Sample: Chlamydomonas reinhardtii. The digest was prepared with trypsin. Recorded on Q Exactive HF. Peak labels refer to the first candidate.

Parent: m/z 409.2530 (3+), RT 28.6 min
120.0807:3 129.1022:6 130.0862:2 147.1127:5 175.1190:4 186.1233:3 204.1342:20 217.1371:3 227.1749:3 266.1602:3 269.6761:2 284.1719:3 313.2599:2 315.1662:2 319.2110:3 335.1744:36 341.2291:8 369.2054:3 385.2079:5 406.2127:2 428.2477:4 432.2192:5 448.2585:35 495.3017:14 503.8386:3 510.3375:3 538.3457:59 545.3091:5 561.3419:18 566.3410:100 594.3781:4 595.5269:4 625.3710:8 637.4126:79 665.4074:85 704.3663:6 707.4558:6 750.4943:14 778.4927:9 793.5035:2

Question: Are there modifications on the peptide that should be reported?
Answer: The answer is no.

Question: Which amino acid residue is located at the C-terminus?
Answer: Lysine, symbol K.

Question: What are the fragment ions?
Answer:
147.1127 y1 +K
204.1342 y2 +G
335.1744 y3 +M
448.2585 y4 +L
561.3419 y5 +I
341.2291 b3 +ALR
495.3017 b5 +PG
566.3410 b6 +A
665.4074 b7 +V
778.4927 b8 +I
129.1022 y1-H2O
130.0862 y1-NH3
186.1233 y2-H2O
538.3457 a6
637.4126 a7
750.4943 a8
227.1749 int IL

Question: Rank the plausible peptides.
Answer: {"ALRPGAVILMGK": 0.99}

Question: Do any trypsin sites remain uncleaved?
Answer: None.

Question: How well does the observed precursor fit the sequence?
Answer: theoretical_mz=409.2532; error=-0.4 ppm.

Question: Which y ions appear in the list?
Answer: y1, y2, y3, y4 and y5.